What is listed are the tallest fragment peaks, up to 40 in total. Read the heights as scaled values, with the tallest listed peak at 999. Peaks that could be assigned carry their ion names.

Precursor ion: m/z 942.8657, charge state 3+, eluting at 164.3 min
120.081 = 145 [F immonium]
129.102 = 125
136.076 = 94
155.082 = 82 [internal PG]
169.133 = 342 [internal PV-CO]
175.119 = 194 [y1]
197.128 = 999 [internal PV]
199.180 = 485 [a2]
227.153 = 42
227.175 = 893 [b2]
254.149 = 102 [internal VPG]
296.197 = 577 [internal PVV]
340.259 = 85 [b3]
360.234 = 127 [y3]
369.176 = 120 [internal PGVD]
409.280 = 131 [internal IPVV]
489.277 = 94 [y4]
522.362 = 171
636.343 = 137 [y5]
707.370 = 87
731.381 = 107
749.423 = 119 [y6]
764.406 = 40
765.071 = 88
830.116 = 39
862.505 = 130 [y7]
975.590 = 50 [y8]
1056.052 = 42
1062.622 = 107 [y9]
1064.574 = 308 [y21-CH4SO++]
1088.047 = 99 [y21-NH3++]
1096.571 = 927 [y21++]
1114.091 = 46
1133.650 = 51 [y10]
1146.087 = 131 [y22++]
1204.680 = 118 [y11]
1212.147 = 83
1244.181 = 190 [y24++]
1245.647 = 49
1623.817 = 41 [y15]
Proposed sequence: LLIPVVPGVDSLNSAM(ox)AASILLFEGKR
Confidence: 99%
Modified residues: oxidation on M16 | Molecular formula: C128H216N32O37S | Explained intensity: 87% | Source protein: rRNA methyltransferase 3, mitochondrial (MRM3, Q9HC36) | Residues: 378-404 | Taxon: Homo sapiens

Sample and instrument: Sampled organism(s): Homo sapiens. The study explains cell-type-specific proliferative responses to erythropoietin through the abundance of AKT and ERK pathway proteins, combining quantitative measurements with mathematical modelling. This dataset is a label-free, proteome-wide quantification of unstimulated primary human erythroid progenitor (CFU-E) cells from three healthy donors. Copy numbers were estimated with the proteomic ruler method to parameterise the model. The sample: strain: primary erythroid progenitor (CFU-E) cells; material: whole cell lysate; clinical group: healthy donor; treatment: unstimulated, growth factor deprived; method: label-free LC-MS/MS, Q Exactive. Protease for the digest: trypsin. Which fragmentation method? HCD.